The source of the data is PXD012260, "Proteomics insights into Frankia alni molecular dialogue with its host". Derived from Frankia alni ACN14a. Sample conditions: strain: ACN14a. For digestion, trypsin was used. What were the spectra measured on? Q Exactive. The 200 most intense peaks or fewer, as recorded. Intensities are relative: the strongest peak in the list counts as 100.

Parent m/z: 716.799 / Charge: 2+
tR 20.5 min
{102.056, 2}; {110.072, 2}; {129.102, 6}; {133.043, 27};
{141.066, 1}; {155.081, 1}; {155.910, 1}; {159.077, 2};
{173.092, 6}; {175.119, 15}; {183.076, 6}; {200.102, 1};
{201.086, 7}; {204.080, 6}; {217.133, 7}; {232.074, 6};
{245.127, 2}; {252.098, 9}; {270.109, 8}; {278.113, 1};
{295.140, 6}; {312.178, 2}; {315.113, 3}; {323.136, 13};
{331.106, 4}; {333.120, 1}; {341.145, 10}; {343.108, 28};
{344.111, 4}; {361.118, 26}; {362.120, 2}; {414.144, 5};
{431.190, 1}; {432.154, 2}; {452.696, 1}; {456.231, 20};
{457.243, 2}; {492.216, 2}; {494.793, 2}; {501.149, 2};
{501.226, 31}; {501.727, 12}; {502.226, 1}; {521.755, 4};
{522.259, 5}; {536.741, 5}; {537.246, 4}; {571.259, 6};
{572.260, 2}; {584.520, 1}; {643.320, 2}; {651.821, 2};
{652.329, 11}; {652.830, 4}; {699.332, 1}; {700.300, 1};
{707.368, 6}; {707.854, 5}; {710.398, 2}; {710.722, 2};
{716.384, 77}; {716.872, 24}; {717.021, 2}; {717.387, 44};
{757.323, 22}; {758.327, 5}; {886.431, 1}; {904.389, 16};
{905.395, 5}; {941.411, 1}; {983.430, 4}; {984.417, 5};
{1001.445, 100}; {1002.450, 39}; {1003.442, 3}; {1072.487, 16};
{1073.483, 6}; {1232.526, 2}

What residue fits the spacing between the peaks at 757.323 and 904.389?
gap=147.066; residue=phenylalanine (F); residue mass=147.068

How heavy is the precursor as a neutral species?
With 1.00728 as the proton mass, (m/z − 1.00728) × 2 = 1431.583 Da.

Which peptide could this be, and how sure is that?
  EAC(+57.02)APFGEDGSHR: 99%

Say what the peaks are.
ion	m/z
a1	102.056
imm. H	110.072
imm. C(cam)	133.043
a2	173.092
y1	175.119
b2-H2O	183.076
b2	201.086
int AC(+57.02)-CO	204.080
int PF-CO	217.133
int AC(+57.02)	232.074
int PF	245.127
y2	312.178
a3	333.120
b3-H2O	343.108
b3-H2O iso1	344.111
b3	361.118
b3 iso1	362.120
b4-H2O	414.144
int PFGE	431.190
b4	432.154
y8^2	452.696
y4	456.231
y9-H2O^2	492.216
y9^2	501.226
y9^2 iso1	501.727
y9^2 iso2	502.226
y10^2	536.741
y10^2 iso1	537.246
y5	571.259
y5 iso1	572.260
y6	700.300
y7	757.323
y7 iso1	758.327
y8	904.389
y8 iso1	905.395
y9-H2O	983.430
y9-NH3	984.417
y9	1001.445
y9 iso1	1002.450
y10	1072.487
y10 iso1	1073.483

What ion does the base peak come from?
The ion y9 gives the peak at m/z 1001.445; it corresponds to the last 9 residues (PFGEDGSHR), charge 1+.

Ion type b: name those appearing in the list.
b2, b3 and b4.

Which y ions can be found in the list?
y1, y2, y4, y5, y6, y7, y8, y9 and y10.

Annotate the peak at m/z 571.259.
The signal at m/z 571.259 corresponds to y5, namely the last 5 residues (DGSHR), charge 1+.